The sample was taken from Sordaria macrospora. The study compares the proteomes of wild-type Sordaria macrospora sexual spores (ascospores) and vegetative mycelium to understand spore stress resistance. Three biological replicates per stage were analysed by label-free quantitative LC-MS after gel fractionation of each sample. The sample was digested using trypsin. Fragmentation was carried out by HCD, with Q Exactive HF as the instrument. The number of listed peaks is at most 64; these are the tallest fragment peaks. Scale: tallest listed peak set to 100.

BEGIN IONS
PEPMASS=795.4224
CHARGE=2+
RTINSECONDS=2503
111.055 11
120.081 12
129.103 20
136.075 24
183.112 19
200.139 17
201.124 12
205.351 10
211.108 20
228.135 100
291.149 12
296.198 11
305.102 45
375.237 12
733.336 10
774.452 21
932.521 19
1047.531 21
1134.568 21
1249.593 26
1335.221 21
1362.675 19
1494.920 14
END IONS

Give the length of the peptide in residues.
15 residues in total.

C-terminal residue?
Residue: arginine (R).

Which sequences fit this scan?
LNLDSDSAAQTVLSR (good)

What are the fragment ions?
183.112 int(TV-H2O)
200.139 a2
201.124 int(TV)
211.108 b2-NH3
228.135 b2
375.237 y3
774.452 y7
932.521 y9
1047.531 y10
1134.568 y11
1249.593 y12
1362.675 y13